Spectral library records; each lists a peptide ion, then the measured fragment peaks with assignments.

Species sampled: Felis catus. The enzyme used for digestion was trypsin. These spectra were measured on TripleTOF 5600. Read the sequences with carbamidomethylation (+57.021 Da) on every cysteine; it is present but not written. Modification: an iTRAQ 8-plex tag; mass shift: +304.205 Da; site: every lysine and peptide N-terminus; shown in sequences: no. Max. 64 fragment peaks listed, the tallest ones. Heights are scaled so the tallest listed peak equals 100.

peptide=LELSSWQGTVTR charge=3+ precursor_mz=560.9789
1021.48; 8
934.47; 15 y8+
847.45; 8 y7+
847.43; 7
816.50; 8
816.47; 11 b5-H2O+
812.41; 8
798.47; 7
754.46; 9
747.47; 14 b4+
747.44; 7
729.47; 9
729.43; 16 b4-H2O+
661.39; 9
661.36; 43 y6+
661.34; 10
660.43; 20 b3+
660.41; 26
657.41; 8
644.37; 9
644.34; 25 y6-NH3+
586.35; 6
547.36; 23
547.34; 92 b2+
546.34; 11
533.32; 50
533.30; 77 y5+
519.34; 19 a2+
476.28; 12 y4+
418.30; 91 b1+
417.30; 7
390.31; 13 a1+
358.21; 8 y3-NH3+
329.16; 7
315.18; 16
305.23; 8
305.21; 21
304.23; 11
303.20; 7
287.13; 8 internal QGT
276.17; 17 y2+
269.12; 8 internal QGT-H2O
259.14; 16 y2-NH3+
246.13; 13
221.19; 7
219.19; 16
201.18; 19
201.12; 11 internal LS
187.09; 9
175.12; 37 y1+
173.13; 7 internal LS-CO
170.06; 17
166.10; 13
160.11; 7
159.09; 100 immonium W
153.11; 8
147.11; 19
145.10; 13
143.10; 16
141.10; 18
132.09; 6
132.08; 17
130.07; 9
130.06; 24
Confidence: 99%

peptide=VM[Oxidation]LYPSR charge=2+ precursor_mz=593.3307
1371.73; 28
1369.71; 17
1242.70; 50
1242.68; 26
1240.68; 30
1185.65; 54
1185.62; 29
1121.67; 95
1044.54; 16
1040.55; 19
979.55; 24
973.52; 29
961.54; 20
938.47; 21
936.46; 18
903.49; 20
881.48; 27
881.43; 43
818.46; 32
817.50; 19
817.47; 100
817.44; 61
782.39; 23 y6+
718.40; 65
718.37; 20
718.36; 16
691.36; 20
666.35; 30
635.36; 20 y5+
633.31; 20
600.41; 21 b3-CH4SO+
591.31; 35
561.85; 19
544.28; 20
543.36; 22
522.27; 22 y4+
505.24; 24 y4-NH3+
487.33; 22
404.28; 72 b1+
404.27; 24
376.29; 35 a1+
362.24; 18
359.20; 43 y3+
355.07; 16
342.18; 50 y3-NH3+
305.20; 18
304.23; 18
267.00; 21
259.09; 22
241.08; 35
219.20; 18
205.20; 19
203.18; 18
201.18; 40
175.12; 41 y1+
163.10; 34
162.09; 33
158.09; 18
157.10; 20
148.06; 38
145.10; 24
136.08; 30 immonium Y
130.05; 30
102.06; 28
Confidence: 99%

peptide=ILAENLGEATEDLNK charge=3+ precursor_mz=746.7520
1041.54; 12
1037.54; 33
1023.55; 13 y6+
1015.59; 17 b7+
1014.60; 15
972.51; 13
958.60; 15 b6+
930.59; 12
901.49; 13
874.48; 13
874.45; 19
873.51; 13
847.44; 14
845.52; 40
845.49; 52 b5+
824.42; 13
793.48; 17 y4+
788.43; 18
788.41; 23
788.37; 19
731.48; 22
731.45; 24 b4+
712.36; 12
710.35; 12
686.38; 18
678.46; 15
678.43; 13 y3+
665.42; 13
645.41; 14
635.43; 22
602.42; 33 b3+
581.34; 15
576.35; 25
576.33; 45
565.35; 45 y2+
549.34; 12
531.38; 41 b2+
531.36; 13
522.36; 30
451.31; 100 y1+
418.31; 19
418.29; 59 b1+
390.29; 13 a1+
346.13; 18
305.21; 41 intact tag
299.14; 17
229.12; 17
223.20; 24
221.20; 19
219.19; 37
215.13; 14
213.08; 12
205.19; 21
203.18; 28
201.18; 48
201.12; 19
187.07; 16
159.09; 19
157.10; 14
149.12; 13
145.11; 14
143.10; 14
141.10; 13
136.07; 45
Confidence: 99%